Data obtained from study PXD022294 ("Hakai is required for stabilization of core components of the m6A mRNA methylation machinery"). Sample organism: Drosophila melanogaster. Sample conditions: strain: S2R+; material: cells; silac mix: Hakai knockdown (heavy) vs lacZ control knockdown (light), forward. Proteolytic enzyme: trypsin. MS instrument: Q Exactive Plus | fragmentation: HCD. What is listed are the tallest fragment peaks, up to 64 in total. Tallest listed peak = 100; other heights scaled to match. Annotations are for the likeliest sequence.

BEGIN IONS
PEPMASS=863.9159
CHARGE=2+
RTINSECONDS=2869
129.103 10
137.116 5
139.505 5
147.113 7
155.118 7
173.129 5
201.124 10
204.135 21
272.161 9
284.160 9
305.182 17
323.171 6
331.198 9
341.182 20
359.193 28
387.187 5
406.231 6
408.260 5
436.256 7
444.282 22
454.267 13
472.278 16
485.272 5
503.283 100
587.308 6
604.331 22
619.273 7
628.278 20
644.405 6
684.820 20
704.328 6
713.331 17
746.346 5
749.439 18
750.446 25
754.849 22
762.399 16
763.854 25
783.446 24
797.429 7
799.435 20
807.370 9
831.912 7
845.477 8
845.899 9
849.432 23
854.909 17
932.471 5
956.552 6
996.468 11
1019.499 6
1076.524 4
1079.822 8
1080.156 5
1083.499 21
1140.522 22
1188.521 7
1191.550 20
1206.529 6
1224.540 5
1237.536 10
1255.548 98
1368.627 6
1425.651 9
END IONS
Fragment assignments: y1 = 147.113 | y2 = 204.135 | y3 = 305.182 | y4 = 406.231 | y5 = 503.283 | y6 = 604.331 | y8 = 762.399 | y9 = 849.432 | y10 = 996.468 | y11 = 1083.499 | y12 = 1140.522 | y13 = 1255.548 | y13^2 = 628.278 | y14 = 1368.627 | y14^2 = 684.820 | y15 = 1425.651 | y15^2 = 713.331 | y16^2 = 763.854 | y17^2 = 807.370 | b2 = 201.124 | b4 = 359.193 | b5 = 472.278 | b6 = 587.308 | b13 = 1224.540 | y1-18 = 129.103 | y5-18 = 485.272 | y10-64 = 932.471 | y11-64 = 1019.499 | y12-64 = 1076.524 | y13-64 = 1191.550 | y13-18 = 1237.536 | y13-18^2 = 619.273 | y15-18^2 = 704.328 | y16-18^2 = 754.849 | b3-18 = 284.160 | b4-18 = 341.182 | b5-18 = 454.267 | b13-18 = 1206.529 | a2 = 173.129 | a4 = 331.198 | a5 = 444.282 | precursor-64^2 = 831.912 | precursor-18^2 = 854.909 | internal-TGL = 272.161 | internal-TGLN(+0.98) = 387.187
Best match: LSTGLN(+0.98)GSM(+15.99)SGTTPTTGK
Reliability: 99%
Modified residues: deamidation on N6 and oxidation on M9; Formula: C69H119N19O30S; Mass error: +4.7 ppm; Share of listed intensity explained: 81%; Backbone bonds with an ion: 16 of 17; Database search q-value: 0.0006; From protein: Rac GTPase-activating protein 1 (tum, Q9N9Z9); Position in protein: 196-213; Species: Drosophila melanogaster